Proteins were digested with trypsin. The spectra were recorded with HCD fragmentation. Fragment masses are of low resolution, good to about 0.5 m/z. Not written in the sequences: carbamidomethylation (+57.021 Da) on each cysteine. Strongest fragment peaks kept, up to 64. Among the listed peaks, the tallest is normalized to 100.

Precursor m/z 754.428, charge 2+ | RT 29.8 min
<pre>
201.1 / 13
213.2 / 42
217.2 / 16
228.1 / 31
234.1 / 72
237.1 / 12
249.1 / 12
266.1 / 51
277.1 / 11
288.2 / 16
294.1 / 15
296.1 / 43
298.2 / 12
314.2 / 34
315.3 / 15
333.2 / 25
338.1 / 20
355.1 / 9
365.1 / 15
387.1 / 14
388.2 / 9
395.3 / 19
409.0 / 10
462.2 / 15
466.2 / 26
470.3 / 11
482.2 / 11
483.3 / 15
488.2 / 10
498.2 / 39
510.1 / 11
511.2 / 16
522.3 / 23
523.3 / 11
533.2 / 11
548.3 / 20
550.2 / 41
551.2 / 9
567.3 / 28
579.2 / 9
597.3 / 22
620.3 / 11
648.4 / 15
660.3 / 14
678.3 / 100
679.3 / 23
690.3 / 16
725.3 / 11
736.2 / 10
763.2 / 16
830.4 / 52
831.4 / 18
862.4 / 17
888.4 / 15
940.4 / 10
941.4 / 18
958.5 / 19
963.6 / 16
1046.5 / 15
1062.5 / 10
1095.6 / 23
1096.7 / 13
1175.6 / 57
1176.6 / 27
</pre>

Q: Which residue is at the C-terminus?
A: Serine, S.

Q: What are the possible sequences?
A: LVTVHQPISAEVKS
Probability: 0.99
Not ruled out: none

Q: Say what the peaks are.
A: y2 (234.1) | y3 (333.2) | y4 (462.2) | y5 (533.2) | y6 (620.3) | y8 (830.4) | y9 (958.5) | y10 (1095.6) | y10^2 (548.3) | y12^2 (648.4) | b2 (213.2) | b3 (314.2) | b5 (550.2) | b6 (678.3) | b8 (888.4) | b10 (1046.5) | b11 (1175.6) | b3-H2O (296.1) | b4-H2O (395.3) | a5 (522.3) | b5 iso1 (551.2) | b6 iso1 (679.3) | y8 iso1 (831.4) | y10 iso1 (1096.7)

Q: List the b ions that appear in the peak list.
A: b2, b3, b5, b6, b8, b10 and b11.

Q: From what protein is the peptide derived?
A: Urease subunit gamma (ureA, P75030), residues 92 to 105.

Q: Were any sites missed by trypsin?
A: Number missed: 1, directly after K13.

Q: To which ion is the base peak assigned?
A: Identity of m/z 678.3: b6 - the first 6 residues (LVTVHQ), charge 1+.